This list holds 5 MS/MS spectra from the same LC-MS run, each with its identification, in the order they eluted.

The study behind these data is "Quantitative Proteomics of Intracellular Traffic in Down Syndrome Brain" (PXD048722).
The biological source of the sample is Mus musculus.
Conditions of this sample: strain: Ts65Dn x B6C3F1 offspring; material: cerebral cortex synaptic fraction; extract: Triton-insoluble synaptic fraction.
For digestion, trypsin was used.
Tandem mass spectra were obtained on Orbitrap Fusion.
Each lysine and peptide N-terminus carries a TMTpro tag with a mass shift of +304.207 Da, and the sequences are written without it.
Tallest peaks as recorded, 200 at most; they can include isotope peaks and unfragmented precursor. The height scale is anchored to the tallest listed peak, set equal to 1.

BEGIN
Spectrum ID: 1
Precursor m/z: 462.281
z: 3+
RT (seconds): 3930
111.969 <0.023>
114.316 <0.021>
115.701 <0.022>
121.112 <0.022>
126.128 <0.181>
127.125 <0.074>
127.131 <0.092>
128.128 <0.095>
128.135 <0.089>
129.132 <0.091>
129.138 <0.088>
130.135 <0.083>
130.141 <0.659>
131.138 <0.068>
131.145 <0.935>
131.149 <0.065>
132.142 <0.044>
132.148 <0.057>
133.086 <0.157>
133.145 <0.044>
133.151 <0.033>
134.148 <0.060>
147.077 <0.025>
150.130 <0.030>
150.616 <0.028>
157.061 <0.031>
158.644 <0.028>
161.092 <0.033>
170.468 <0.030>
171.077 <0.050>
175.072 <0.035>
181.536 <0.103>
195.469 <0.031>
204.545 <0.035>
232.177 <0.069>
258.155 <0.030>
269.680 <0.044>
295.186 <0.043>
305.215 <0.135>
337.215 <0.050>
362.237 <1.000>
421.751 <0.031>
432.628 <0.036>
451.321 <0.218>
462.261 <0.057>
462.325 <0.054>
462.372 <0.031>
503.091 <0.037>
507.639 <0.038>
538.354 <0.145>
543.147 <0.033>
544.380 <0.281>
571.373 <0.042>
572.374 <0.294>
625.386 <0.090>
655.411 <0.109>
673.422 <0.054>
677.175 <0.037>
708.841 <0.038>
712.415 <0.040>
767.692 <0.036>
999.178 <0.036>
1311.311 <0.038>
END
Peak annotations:
mz,ion
451.321,y1 +K
538.354,y2 +S
269.680,y2^2+
625.386,y3 +S
712.415,y4 +S
362.237,b1 +G
572.374,b3 +PI
673.422,b4 +T
655.411,b4-H2O
544.380,a3
147.077,internal-SS-CO
157.061,internal-SS-H2O
175.072,internal-SS
305.215,cleaved tag
126.128,tag reporter
127.125,tag reporter
127.131,tag reporter
128.128,tag reporter
128.135,tag reporter
129.132,tag reporter
129.138,tag reporter
130.135,tag reporter
130.141,tag reporter
131.138,tag reporter
131.145,tag reporter
131.149,tag reporter
132.142,tag reporter
132.148,tag reporter
133.145,tag reporter
133.151,tag reporter
134.148,tag reporter
Interpretation: GPITSSSK
Match confidence: secure
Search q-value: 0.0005
Order not shown by the fragments: P2-I3

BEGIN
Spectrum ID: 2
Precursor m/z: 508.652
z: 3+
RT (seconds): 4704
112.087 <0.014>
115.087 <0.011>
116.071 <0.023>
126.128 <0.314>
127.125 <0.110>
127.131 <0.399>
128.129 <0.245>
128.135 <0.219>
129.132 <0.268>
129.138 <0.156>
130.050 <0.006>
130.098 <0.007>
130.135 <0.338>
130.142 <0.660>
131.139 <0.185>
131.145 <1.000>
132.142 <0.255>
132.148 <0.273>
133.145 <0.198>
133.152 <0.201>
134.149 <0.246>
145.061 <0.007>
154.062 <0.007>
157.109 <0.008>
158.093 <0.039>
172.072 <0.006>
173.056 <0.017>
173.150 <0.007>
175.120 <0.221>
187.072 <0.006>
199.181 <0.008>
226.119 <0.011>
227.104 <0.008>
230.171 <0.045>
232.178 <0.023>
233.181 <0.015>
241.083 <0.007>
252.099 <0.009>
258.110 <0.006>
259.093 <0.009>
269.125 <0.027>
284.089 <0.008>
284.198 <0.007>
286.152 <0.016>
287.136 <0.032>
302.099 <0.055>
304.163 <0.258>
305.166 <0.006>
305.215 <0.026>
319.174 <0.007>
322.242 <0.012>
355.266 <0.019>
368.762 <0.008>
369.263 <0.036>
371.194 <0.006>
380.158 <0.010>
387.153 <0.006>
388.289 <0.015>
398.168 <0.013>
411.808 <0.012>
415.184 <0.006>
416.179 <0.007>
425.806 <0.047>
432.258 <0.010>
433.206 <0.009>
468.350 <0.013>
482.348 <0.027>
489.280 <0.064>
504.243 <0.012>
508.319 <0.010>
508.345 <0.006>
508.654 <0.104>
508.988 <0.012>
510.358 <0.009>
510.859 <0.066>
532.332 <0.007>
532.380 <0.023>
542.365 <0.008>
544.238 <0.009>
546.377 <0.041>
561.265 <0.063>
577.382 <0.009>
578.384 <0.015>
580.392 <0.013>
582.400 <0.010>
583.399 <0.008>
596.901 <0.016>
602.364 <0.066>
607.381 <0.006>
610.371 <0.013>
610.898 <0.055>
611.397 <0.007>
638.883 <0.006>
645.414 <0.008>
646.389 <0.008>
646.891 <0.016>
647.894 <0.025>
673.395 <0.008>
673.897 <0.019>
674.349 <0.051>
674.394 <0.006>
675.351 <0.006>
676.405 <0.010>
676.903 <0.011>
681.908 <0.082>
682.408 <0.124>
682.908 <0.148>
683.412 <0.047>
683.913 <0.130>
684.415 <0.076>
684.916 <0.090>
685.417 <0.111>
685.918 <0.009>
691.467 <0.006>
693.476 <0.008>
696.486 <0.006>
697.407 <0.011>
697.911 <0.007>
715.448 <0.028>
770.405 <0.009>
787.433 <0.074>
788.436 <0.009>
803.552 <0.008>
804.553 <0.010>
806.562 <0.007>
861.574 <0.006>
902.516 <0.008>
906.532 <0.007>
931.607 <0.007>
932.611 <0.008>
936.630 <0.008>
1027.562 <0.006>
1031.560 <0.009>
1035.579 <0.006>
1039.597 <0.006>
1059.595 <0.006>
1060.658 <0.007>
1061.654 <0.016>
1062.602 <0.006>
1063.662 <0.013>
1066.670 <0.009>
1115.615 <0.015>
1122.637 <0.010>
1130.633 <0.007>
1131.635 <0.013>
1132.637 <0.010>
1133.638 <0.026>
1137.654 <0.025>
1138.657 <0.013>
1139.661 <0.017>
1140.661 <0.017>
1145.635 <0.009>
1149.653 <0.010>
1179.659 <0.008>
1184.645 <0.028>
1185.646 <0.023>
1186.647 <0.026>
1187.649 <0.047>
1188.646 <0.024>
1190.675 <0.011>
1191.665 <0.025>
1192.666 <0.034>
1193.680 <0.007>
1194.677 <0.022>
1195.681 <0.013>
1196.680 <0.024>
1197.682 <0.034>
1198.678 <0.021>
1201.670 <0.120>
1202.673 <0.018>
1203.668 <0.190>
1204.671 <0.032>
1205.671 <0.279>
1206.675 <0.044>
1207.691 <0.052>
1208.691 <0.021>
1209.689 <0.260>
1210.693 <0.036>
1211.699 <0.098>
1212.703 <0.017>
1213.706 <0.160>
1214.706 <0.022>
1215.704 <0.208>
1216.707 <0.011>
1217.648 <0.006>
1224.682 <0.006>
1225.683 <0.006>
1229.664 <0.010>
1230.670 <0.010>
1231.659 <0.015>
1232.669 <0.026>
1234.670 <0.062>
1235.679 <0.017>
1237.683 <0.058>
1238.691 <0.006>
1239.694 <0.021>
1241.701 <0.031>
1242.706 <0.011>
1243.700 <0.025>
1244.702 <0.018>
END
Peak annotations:
mz,ion
175.120,y1 +R
304.163,y2 +E
433.206,y3 +E
504.243,y4 +A
561.265,y5 +G
674.349,y6 +L
787.433,y7 +L
369.263,b1^2+ +K
425.806,b2^2+ +L
482.348,b3^2+ +L
510.859,b4^2+ +G
546.377,b5^2+ +A
610.898,b6^2+ +E
157.109,y1-H2O
158.093,y1-NH3
286.152,y2-H2O
287.136,y2-NH3
416.179,y3-NH3
544.238,y5-NH3
770.405,y7-NH3
508.654,precursor^3+
258.110,internal-GAE
284.198,internal-LLG
371.194,internal-LGAE
387.153,internal-GAEE
112.087,imm R-NH3
305.215,cleaved tag
126.128,tag reporter
127.125,tag reporter
127.131,tag reporter
128.129,tag reporter
128.135,tag reporter
129.132,tag reporter
129.138,tag reporter
130.135,tag reporter
130.142,tag reporter
131.139,tag reporter
131.145,tag reporter
132.142,tag reporter
132.148,tag reporter
133.145,tag reporter
133.152,tag reporter
134.149,tag reporter
305.166,y2 13C
508.988,precursor^3+ 13C
611.397,b6^2+ 13C
675.351,y6 13C
788.436,y7 13C
Interpretation: KLLGAEER
Match confidence: secure
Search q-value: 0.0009
Source protein: Septin-4 (Septin4, P28661)
Residues: 174-181
Order not shown by the fragments: none

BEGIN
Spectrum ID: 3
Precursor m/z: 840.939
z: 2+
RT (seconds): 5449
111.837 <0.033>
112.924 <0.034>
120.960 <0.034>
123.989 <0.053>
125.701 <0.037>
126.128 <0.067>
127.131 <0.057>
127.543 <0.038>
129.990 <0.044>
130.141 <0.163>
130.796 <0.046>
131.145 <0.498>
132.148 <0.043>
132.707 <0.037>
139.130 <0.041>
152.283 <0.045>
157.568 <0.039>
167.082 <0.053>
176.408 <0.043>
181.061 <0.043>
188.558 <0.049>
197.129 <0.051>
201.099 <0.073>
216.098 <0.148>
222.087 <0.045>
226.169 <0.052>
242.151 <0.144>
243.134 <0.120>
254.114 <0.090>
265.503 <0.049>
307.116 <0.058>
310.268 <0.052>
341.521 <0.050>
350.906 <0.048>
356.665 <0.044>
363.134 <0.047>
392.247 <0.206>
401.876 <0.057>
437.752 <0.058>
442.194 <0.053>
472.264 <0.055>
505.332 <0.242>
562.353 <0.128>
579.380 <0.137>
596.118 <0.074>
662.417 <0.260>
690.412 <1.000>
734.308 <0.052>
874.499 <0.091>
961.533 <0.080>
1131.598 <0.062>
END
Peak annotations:
mz,ion
392.247,b1 +S
505.332,b2 +L
562.353,b3 +G
690.412,b4 +Q
874.499,b6 +PS
961.533,b7 +S
242.151,y2-H2O
243.134,y2-NH3
1131.598,b9-H2O
662.417,a4
216.098,internal-SQ
126.128,tag reporter
127.131,tag reporter
130.141,tag reporter
131.145,tag reporter
132.148,tag reporter
Interpretation: SLGQPSSSTAGGSQL
Match confidence: probable
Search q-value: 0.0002
Source protein: Syntaphilin (Snph, Q80U23)
Residues: 481-495
Order not shown by the fragments: P5-S6, S8-L15

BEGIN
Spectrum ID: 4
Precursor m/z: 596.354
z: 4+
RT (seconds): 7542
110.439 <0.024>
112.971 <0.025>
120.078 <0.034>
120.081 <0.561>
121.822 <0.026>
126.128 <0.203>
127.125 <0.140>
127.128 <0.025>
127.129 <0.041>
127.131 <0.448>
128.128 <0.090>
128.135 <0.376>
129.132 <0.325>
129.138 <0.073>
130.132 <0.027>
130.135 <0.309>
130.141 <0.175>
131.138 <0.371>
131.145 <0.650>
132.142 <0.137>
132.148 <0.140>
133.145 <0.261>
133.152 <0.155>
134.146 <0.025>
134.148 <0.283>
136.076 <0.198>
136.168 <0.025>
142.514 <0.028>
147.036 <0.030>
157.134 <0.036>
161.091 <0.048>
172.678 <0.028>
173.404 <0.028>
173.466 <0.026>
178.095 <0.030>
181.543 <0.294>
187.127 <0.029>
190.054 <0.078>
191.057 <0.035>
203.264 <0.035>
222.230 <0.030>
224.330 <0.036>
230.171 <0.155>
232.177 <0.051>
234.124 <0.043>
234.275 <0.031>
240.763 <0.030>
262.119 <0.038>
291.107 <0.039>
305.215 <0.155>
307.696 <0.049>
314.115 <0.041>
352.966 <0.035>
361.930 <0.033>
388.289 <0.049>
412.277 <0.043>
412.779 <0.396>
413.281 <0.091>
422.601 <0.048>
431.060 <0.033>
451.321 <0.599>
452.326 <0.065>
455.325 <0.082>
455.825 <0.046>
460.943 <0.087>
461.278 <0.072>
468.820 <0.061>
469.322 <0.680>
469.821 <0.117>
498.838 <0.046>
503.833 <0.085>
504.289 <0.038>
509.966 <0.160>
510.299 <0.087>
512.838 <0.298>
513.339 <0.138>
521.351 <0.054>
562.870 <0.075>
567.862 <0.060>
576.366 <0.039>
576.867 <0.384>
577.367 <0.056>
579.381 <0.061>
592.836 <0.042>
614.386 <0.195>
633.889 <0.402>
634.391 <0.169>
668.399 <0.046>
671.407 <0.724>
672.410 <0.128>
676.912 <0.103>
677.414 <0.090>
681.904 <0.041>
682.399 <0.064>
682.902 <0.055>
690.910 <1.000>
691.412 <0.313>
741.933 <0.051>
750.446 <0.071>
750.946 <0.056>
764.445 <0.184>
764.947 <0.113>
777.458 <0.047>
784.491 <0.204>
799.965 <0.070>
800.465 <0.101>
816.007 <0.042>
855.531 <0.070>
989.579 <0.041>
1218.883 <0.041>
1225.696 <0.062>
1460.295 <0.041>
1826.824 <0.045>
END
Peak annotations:
mz,ion
451.321,y1 +K
614.386,y2 +Y
307.696,y2^2+
671.407,y3 +G
784.491,y4 +L
855.531,y5 +A
412.779,b2^2+ +SK
469.322,b3^2+ +L
512.838,b4^2+ +S
576.867,b5^2+ +Q
633.889,b6^2+ +N
690.910,b7^2+ +N
764.445,b8^2+ +F
799.965,b9^2+ +A
503.833,b4-H2O^2+
567.862,b5-H2O^2+
681.904,b7-H2O^2+
682.399,b7-NH3^2+
234.124,internal-NF-CO
262.119,internal-NF
120.081,imm F
136.076,imm Y
305.215,cleaved tag
126.128,tag reporter
127.125,tag reporter
127.128,tag reporter
127.129,tag reporter
127.131,tag reporter
128.128,tag reporter
128.135,tag reporter
129.132,tag reporter
129.138,tag reporter
130.132,tag reporter
130.135,tag reporter
130.141,tag reporter
131.138,tag reporter
131.145,tag reporter
132.142,tag reporter
132.148,tag reporter
133.145,tag reporter
133.152,tag reporter
134.146,tag reporter
134.148,tag reporter
413.281,b2^2+ 13C
452.326,y1 13C
469.821,b3^2+ 13C
513.339,b4^2+ 13C
577.367,b5^2+ 13C
634.391,b6^2+ 13C
672.410,y3 13C
682.902,b7-NH3^2+ 13C
691.412,b7^2+ 13C
764.947,b8^2+ 13C
800.465,b9^2+ 13C
Interpretation: SKLSQNNFALGYK
Match confidence: secure
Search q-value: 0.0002
Source protein: Non-selective voltage-gated ion channel VDAC3 (Vdac3, Q60931)
Residues: 162-174
Order not shown by the fragments: S1-K2

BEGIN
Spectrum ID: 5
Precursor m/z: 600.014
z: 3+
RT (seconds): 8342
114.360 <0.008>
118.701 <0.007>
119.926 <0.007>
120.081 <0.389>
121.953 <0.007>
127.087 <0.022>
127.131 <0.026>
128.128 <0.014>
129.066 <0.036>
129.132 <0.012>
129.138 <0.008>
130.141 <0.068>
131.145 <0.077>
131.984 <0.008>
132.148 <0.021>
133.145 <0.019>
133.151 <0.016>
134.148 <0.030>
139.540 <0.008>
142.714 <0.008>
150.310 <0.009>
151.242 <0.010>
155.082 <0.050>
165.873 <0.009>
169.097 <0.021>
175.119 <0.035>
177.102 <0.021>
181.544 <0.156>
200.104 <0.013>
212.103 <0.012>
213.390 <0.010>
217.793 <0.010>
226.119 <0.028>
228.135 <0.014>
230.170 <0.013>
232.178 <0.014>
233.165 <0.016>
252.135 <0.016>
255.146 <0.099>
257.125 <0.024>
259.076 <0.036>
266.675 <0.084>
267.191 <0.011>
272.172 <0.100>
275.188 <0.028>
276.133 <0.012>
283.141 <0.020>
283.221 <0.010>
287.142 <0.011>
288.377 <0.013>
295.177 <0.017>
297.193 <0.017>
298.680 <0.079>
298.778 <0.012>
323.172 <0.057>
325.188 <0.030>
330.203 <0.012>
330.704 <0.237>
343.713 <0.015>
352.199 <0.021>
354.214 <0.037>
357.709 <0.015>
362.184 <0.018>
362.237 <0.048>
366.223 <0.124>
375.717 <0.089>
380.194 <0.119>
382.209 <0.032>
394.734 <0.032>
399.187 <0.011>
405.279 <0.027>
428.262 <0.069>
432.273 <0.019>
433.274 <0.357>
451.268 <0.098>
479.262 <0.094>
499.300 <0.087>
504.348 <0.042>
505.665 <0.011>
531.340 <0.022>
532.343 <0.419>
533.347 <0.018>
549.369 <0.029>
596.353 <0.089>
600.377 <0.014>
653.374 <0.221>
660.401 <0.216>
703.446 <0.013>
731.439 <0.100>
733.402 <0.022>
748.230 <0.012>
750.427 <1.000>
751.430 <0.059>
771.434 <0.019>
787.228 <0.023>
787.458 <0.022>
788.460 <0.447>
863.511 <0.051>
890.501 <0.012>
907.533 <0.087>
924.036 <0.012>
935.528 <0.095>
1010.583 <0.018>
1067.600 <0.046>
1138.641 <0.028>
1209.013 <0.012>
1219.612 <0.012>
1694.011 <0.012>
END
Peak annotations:
mz,ion
175.119,y1 +R
272.172,y2 +P
428.262,y4 +GV
499.300,y5 +A
596.353,y6 +P
298.680,y6^2+
653.374,y7 +G
750.427,y8 +P
375.717,y8^2+
863.511,y9 +L
1010.583,y10 +F
1067.600,y11 +G
1138.641,y12 +A
362.237,b1 +G
433.274,b2 +A
532.343,b3 +V
660.401,b4 +Q
731.439,b5 +A
788.460,b6 +G
935.528,b7 +F
255.146,y2-NH3
354.214,y3-NH3
733.402,y8-NH3
771.434,b6-NH3
405.279,a2
504.348,a3
703.446,a5
907.533,a7
127.087,internal-PG-CO
129.066,internal-AG
155.082,internal-PG
169.097,internal-PA
200.104,internal-QA
226.119,internal-GPA
228.135,internal-VQ
252.135,internal-PGP
257.125,internal-QAG
276.133,internal-AGF
283.141,internal-GPAG
323.172,internal-PGPA
325.188,internal-PAGV
380.194,internal-PGPAG
479.262,internal-PGPAGV
120.081,imm F
127.131,tag reporter
128.128,tag reporter
129.132,tag reporter
129.138,tag reporter
130.141,tag reporter
131.145,tag reporter
132.148,tag reporter
133.145,tag reporter
133.151,tag reporter
134.148,tag reporter
533.347,b3 13C
751.430,y8 13C
Interpretation: GAVQAGFLPGPAGVPR
Match confidence: secure
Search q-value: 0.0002
Source protein: Exocyst complex component 8 (Exoc8, Q6PGF7)
Residues: 124-139
Order not shown by the fragments: G13-V14